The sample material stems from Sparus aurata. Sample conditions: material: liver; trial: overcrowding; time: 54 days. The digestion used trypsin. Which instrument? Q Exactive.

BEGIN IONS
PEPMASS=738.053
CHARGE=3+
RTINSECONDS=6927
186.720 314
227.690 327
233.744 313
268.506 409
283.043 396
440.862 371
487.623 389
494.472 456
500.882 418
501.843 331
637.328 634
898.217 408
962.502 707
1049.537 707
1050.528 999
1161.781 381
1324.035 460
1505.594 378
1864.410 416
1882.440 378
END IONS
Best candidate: EHVSALVENAISGQSMGTLIR, low, 60%
Peak assignments: 1050.528 b10, 1049.537 y10, 962.502 y9, 637.328 b6